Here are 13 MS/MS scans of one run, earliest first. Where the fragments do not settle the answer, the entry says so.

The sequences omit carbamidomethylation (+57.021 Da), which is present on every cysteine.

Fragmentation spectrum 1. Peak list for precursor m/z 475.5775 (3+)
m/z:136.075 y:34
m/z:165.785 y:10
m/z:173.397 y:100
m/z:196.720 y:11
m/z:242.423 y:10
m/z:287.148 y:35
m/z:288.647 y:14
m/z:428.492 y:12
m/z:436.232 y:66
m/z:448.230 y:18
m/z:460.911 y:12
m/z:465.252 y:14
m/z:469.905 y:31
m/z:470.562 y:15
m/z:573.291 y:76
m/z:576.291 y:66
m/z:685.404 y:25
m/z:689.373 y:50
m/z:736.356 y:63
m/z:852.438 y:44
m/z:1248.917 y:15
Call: RYQQLYHFNR
Reliability: confident
Could also be: none in contention
Mods: none
Chemical formula: C65H93N21O16
Matched intensity: 69%
Bond coverage: 5 of 9
Order taken from the database: R1-Q3, F8-R10
Assignments:
436.232 → y3
573.291 → y4
287.148 → y4 2+
736.356 → y5
448.230 → b3
576.291 → b4
288.647 → b4 2+
689.373 → b5
852.438 → b6
469.905 → parent-NH3 3+
136.075 → immonium Y

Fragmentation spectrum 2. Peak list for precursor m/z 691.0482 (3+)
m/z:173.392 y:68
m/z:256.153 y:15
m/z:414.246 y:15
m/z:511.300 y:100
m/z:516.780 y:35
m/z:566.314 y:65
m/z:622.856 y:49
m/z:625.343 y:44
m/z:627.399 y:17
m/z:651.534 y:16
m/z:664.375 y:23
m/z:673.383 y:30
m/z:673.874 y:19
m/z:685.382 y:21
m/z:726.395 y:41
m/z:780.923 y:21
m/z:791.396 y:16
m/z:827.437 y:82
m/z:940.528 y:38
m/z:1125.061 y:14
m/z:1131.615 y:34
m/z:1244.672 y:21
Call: KLRPFSSSEVITTNPPAAR
Reliability: probable
Could also be: none in contention
Mods: none
Chemical formula: C91H151N27O28
Matched intensity: 78%
Bond coverage: 7 of 18
Order taken from the database: K1-E9, P16-R19
Assignments:
414.246 → y4
511.300 → y5
256.153 → y5 2+
625.343 → y6
726.395 → y7
827.437 → y8
940.528 → y9
516.780 → b9 2+
1131.615 → b10
566.314 → b10 2+
622.856 → b11 2+
673.383 → b12 2+
780.923 → b14 2+
664.375 → b12-H2O 2+
685.382 → parent-NH3 3+

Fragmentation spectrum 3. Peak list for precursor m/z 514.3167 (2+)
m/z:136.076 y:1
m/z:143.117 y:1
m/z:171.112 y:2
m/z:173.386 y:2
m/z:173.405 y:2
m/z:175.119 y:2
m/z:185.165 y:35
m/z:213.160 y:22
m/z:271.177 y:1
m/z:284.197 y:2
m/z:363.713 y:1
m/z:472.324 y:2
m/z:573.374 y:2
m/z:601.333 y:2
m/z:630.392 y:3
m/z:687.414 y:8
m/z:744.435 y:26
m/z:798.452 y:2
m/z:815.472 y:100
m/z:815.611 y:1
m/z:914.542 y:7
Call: IVREEILR
Reliability: probable
Could also be: none in contention
Mods: none
Chemical formula: C45H82N14O13
Matched intensity: 75%
Bond coverage: 3 of 7
Order taken from the database: R3-L7
Assignments:
175.119 → y1
815.472 → y6
914.542 → y7
213.160 → b2
271.177 → y2-NH3
798.452 → y6-NH3
185.165 → a2

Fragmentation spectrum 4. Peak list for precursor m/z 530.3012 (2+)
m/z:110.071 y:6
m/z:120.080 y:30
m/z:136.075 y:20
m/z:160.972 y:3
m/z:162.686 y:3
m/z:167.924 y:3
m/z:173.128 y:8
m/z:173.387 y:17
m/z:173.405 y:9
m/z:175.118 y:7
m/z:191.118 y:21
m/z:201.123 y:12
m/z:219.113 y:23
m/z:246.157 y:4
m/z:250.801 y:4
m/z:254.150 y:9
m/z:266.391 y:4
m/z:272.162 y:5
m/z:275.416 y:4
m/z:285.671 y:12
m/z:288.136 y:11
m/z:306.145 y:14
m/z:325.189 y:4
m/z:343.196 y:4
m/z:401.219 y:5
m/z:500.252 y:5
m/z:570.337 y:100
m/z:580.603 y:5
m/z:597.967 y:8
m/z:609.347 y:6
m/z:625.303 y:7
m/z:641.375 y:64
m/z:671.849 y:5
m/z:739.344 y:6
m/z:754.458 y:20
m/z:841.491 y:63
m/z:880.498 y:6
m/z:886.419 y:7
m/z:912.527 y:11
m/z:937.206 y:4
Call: FASLAPVQAR
Reliability: confident
Could also be: none in contention
Mods: none
Chemical formula: C48H78N14O13
Matched intensity: 76%
Bond coverage: 7 of 9
Order taken from the database: P6-Q8
Assignments:
175.118 → y1
246.157 → y2
570.337 → y5
285.671 → y5 2+
641.375 → y6
754.458 → y7
841.491 → y8
912.527 → y9
219.113 → b2
306.145 → b3
288.136 → b3-H2O
401.219 → b4-H2O
191.118 → a2
173.128 → internal SL-CO
201.123 → internal SL
254.150 → internal ASL-H2O
272.162 → internal ASL
325.189 → internal PVQ
343.196 → internal ASLA
120.080 → immonium F

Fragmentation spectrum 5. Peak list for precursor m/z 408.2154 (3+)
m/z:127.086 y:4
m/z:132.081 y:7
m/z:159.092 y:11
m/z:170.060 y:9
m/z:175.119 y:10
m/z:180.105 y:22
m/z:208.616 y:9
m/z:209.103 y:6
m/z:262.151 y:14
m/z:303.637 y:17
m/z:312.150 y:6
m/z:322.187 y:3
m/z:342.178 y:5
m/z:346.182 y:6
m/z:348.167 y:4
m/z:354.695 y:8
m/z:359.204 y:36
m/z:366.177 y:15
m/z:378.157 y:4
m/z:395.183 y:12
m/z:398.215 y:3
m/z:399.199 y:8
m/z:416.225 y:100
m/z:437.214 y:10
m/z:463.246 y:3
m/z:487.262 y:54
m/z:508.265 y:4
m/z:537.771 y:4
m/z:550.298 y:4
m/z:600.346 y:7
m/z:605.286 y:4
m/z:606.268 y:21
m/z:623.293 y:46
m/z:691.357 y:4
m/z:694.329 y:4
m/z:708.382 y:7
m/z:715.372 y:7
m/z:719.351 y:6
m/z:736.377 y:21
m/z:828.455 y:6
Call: WAHLDIAGPSR
Reliability: confident
Could also be: none in contention
Mods: none
Chemical formula: C55H83N17O15
Matched intensity: 80%
Bond coverage: 8 of 10
Order taken from the database: W1-H3
Assignments:
175.119 → y1
262.151 → y2
359.204 → y3
180.105 → y3 2+
416.225 → y4
208.616 → y4 2+
487.262 → y5
600.346 → y6
715.372 → y7
828.455 → y8
395.183 → b3
508.265 → b4
623.293 → b5
312.150 → b5 2+
736.377 → b6
342.178 → y3-NH3
398.215 → y4-H2O
399.199 → y4-NH3
605.286 → b5-H2O
708.382 → a6
209.103 → internal AH
322.187 → internal AHL
366.177 → internal HLD
437.214 → internal AHLD
159.092 → immonium W

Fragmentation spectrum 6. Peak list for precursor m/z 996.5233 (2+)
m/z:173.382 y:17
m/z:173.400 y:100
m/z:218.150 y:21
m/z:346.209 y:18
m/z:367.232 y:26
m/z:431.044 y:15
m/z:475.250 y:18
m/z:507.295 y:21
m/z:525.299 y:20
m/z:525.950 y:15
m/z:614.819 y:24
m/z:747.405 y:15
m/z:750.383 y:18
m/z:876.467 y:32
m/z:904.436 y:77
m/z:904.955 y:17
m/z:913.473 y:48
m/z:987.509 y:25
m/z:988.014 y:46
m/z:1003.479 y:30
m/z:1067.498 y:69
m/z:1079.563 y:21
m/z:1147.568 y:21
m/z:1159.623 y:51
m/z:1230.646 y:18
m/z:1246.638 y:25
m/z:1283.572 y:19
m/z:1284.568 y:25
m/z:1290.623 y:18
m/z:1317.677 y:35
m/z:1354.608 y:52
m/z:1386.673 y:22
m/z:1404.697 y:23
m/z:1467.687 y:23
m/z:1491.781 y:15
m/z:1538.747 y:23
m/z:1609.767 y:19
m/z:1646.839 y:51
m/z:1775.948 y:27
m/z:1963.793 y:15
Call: RGLEATGLDFSVASLEQAK
Reliability: probable
Could also be: none in contention
Mods: none
Chemical formula: C86H142N24O30
Matched intensity: 33%
Bond coverage: 8 of 18
Order taken from the database: R1-D9, F10-S11, A18-K19
Assignments:
218.150 → y2
346.209 → y3
475.250 → y4
1079.563 → y10
913.473 → b9
1147.568 → b11
1246.638 → b12
1317.677 → b13
1404.697 → b14
1646.839 → b16
614.819 → b12-H2O 2+
750.383 → b15-H2O 2+
987.509 → parent-H2O 2+
988.014 → parent-NH3 2+

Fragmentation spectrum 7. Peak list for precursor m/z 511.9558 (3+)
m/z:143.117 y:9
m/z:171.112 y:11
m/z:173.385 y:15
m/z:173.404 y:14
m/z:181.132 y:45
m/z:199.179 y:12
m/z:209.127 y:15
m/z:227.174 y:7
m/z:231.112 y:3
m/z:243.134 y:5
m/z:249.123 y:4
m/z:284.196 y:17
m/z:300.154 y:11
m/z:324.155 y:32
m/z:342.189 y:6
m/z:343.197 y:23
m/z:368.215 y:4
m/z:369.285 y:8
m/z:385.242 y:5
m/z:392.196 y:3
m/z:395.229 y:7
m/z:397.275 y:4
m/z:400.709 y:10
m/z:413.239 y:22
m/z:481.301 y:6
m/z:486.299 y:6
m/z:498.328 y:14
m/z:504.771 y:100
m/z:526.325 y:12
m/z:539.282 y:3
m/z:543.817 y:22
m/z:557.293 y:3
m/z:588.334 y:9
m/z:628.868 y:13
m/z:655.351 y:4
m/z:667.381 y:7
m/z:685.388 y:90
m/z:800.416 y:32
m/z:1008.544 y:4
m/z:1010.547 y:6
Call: IIDALVTLAQEKGY
Reliability: possible
Could also be: none in contention
Assignments:
1008.544 → y9
504.771 → y9 2+
227.174 → b2
413.239 → b4
526.325 → b5
395.229 → b4-H2O
199.179 → a2
385.242 → a4
498.328 → a5
300.154 → internal IDA
Probably co-isolated: LLGLEPIDPPKSEK [z=3] - b3 284.196, y5 588.334, y6 685.388, y7 800.416, y9 1010.547

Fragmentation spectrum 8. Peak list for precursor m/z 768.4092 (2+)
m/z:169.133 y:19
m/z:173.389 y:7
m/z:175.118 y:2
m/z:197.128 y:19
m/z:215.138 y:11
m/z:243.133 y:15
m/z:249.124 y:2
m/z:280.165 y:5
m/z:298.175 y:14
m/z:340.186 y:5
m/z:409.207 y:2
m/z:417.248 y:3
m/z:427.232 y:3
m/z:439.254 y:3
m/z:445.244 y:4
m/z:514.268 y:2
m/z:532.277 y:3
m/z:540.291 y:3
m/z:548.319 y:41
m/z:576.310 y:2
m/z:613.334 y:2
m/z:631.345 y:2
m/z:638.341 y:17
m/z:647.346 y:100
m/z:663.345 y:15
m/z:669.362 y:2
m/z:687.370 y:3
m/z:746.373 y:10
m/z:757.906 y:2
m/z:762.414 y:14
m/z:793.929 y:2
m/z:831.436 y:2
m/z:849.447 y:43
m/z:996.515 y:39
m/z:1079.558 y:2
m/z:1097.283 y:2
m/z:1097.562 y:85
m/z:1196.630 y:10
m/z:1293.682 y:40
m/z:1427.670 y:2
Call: IEPVTFSVDPYLR
Reliability: confident
Could also be: none in contention
Mods: none
Chemical formula: C72H110N16O21
Matched intensity: 92%
Bond coverage: 9 of 12
Order taken from the database: I1-E2, P10-L12
Assignments:
175.118 → y1
548.319 → y4
663.345 → y5
762.414 → y6
849.447 → y7
996.515 → y8
1097.562 → y9
1196.630 → y10
1293.682 → y11
647.346 → y11 2+
243.133 → b2
340.186 → b3
439.254 → b4
687.370 → b6
831.436 → y7-H2O
1079.558 → y9-H2O
638.341 → y11-H2O 2+
669.362 → b6-H2O
215.138 → a2
169.133 → internal PV-CO
197.128 → internal PV
249.124 → internal TF
280.165 → internal PVT-H2O
298.175 → internal PVT
445.244 → internal PVTF
532.277 → internal PVTFS
631.345 → internal PVTFSV

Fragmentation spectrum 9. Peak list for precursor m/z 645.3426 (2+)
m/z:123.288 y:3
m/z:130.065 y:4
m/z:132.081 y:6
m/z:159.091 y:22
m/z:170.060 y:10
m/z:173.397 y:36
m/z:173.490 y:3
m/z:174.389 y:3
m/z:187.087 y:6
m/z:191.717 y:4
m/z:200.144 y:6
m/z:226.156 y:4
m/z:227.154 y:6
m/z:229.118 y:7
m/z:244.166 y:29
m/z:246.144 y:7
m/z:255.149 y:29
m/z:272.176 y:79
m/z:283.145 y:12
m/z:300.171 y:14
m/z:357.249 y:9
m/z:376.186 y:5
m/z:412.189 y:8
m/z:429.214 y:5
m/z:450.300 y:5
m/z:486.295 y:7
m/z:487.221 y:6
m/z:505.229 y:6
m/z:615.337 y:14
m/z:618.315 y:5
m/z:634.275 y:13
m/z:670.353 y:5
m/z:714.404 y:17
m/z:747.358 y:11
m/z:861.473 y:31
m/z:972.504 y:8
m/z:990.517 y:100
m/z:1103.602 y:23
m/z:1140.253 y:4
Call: WIEFVEELPK
Reliability: confident
Could also be: none in contention
Mods: none
Chemical formula: C63H92N12O17
Matched intensity: 67%
Bond coverage: 8 of 9
Order taken from the database: P9-K10
Assignments:
244.166 → y2
357.249 → y3
486.295 → y4
615.337 → y5
714.404 → y6
861.473 → y7
990.517 → y8
1103.602 → y9
300.171 → b2
429.214 → b3
226.156 → y2-H2O
972.504 → y8-H2O
272.176 → a2
229.118 → internal VE
376.186 → internal EFV
505.229 → internal EFVE
159.091 → immonium W

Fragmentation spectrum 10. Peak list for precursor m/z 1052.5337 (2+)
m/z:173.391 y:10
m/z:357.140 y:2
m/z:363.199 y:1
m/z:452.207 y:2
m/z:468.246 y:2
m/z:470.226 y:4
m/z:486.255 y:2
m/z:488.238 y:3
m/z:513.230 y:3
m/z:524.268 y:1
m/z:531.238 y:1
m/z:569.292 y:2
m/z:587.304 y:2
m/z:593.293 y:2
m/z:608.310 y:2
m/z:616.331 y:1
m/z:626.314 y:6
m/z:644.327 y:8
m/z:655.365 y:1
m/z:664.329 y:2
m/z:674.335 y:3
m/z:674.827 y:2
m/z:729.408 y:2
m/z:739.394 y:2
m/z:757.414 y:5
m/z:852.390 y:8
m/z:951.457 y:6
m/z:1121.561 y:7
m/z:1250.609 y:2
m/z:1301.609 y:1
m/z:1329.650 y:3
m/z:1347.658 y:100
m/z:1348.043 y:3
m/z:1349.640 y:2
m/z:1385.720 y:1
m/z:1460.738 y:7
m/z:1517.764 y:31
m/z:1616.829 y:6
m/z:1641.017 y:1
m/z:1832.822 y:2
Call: SAISEVGLPEGLVGMATETSR
Reliability: confident
Could also be: none in contention
Mods: none
Chemical formula: C88H150N24O33S
Matched intensity: 84%
Bond coverage: 11 of 20
Order taken from the database: S1-E5, G11-L12, G14-M15, T17-E18, T19-R21
Assignments:
363.199 → y3
593.293 → y5
664.329 → y6
852.390 → y8
951.457 → y9
1121.561 → y11
1250.609 → y12
1347.658 → y13
674.335 → y13 2+
1460.738 → y14
1517.764 → y15
1616.829 → y16
488.238 → b5
587.304 → b6
644.327 → b7
757.414 → b8
524.268 → y10-NH3 2+
1329.650 → y13-H2O
470.226 → b5-H2O
569.292 → b6-H2O
626.314 → b7-H2O
739.394 → b8-H2O
616.331 → a7

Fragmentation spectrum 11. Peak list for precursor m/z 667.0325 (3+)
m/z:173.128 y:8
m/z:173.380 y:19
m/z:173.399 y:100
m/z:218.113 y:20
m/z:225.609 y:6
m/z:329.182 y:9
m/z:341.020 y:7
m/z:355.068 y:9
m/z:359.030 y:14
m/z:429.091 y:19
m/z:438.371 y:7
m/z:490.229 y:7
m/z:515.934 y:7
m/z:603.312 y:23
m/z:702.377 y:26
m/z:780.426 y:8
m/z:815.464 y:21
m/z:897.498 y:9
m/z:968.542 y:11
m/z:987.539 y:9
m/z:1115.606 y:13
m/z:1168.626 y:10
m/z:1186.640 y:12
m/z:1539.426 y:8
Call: SLQIGGSAVAGATAIVLDEAR
Reliability: probable
Could also be: none in contention
Mods: none
Chemical formula: C85H147N25O30
Matched intensity: 36%
Bond coverage: 8 of 20
Order taken from the database: S1-Q3, I4-V9, G11-A12, T13-A14, D18-R21
Assignments:
490.229 → y4
603.312 → y5
702.377 → y6
815.464 → y7
987.539 → y9
1115.606 → y11
1186.640 → y12
329.182 → b3
1168.626 → y12-H2O
173.128 → a2

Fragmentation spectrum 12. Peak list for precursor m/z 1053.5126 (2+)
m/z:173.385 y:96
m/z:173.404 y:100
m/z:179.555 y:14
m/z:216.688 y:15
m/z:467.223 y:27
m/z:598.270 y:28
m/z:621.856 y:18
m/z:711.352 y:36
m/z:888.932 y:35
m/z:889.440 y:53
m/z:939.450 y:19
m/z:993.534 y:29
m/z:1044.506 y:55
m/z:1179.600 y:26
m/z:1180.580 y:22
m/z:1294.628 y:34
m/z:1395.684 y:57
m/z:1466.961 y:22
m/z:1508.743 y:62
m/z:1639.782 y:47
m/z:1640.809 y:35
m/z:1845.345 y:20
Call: DLTHMLTDADSEFLQITR
Reliability: probable
Could also be: none in contention
Mods: none
Chemical formula: C90H144N24O32S
Matched intensity: 60%
Bond coverage: 8 of 17
Order taken from the database: D1-L2, A9-D10, S11-R18
Assignments:
993.534 → y8
1179.600 → y10
1294.628 → y11
1395.684 → y12
1508.743 → y13
1639.782 → y14
888.932 → y15 2+
939.450 → y16 2+
467.223 → b4
598.270 → b5
711.352 → b6
1044.506 → parent-H2O 2+
889.440 → y15 2+ isotope

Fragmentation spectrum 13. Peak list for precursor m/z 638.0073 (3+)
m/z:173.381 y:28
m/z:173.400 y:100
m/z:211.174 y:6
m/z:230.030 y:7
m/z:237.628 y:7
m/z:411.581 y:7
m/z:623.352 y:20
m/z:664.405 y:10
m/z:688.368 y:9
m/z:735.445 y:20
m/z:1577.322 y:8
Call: (-17.03)-QALELEPANEVAGYLLAK
Reliability: possible
Could also be: none in contention
Assignments:
664.405 → y6
735.445 → y7
623.352 → y12 2+

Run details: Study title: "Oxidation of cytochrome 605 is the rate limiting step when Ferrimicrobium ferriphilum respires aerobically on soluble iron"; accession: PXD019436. Derived from Ferrimicrobium acidiphilum DSM 19497. Recorded for this sample: run type: fraction series; strain: DSM 19497; material: cells; fraction: basic reverse phase fraction 11. Proteolysis was carried out with trypsin. Fragmentation: HCD; instrument: Orbitrap Fusion.